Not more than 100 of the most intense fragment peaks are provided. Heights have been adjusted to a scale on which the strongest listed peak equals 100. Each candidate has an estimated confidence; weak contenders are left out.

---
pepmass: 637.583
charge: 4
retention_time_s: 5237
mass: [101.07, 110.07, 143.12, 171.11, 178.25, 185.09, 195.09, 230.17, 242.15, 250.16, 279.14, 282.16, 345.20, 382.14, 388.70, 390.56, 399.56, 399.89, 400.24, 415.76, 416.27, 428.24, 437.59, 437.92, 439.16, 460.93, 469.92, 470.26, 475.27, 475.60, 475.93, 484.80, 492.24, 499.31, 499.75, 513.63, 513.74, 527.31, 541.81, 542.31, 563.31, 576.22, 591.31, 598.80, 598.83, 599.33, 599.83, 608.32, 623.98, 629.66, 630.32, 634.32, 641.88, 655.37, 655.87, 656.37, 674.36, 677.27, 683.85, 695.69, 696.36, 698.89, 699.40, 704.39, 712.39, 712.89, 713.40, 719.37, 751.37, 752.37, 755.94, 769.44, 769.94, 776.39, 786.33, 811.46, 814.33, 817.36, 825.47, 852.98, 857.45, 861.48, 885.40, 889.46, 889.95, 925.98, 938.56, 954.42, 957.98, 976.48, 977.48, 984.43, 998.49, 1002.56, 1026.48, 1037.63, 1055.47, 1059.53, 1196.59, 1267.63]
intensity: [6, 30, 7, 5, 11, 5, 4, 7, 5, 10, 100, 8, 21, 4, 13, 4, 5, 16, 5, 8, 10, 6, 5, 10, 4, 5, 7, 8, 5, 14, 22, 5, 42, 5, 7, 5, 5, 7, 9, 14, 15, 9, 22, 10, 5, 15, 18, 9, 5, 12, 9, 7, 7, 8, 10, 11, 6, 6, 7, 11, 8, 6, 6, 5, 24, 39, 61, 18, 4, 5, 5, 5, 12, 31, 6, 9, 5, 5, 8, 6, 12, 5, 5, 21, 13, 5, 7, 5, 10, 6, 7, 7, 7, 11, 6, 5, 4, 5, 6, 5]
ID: (+229.16)-DM(+15.99)VQGILVTHGHEDHIGALPY (very high, 99%)
Modifications: a TMT 6/10/11-plex tag on the N-terminus and oxidation on M2
Formula: C110[13C]4H176N29[15N]O34S
Monoisotopic mass: 2546.2790 Da
Protein match: Ribonuclease J (rnj, B8FQY7)
Position in protein: 63-83
Observed mass: 2546.303 Da
Peptide ends: one end was not made by the enzyme
Ion assignments:
ion	m/z
Imm-Q	101.07
Imm-H	110.07
tag ion	230.17
int IGA	242.15
y2	279.14
b1	345.20
int HED	382.14
b2-CH4SO	428.24
int GHED	439.16
b2	492.24
b3-CH4SO	527.31
a3	563.31
b3	591.31
b4-CH4SO	655.37
b17^3+	695.69
b5-CH4SO	712.39
b4	719.37
b5	776.39
b6-CH4SO	825.47
b7-CH4SO	938.56
b15^2+	957.98
b7	1002.56
b8-CH4SO	1037.63

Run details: Taxon: Desulfitobacterium hafniense DCB-2. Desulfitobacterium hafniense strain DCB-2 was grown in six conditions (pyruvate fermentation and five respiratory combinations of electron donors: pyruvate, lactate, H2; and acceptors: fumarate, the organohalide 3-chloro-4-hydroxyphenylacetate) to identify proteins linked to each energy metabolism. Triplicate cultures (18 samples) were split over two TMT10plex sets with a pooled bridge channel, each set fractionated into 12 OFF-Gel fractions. Sample details: strain: DCB-2; material: cells; extract: OFF-Gel peptide fraction; fraction: 04. enzyme=trypsin. The instrument in this experiment was Orbitrap Fusion Lumos; ions were fragmented by HCD.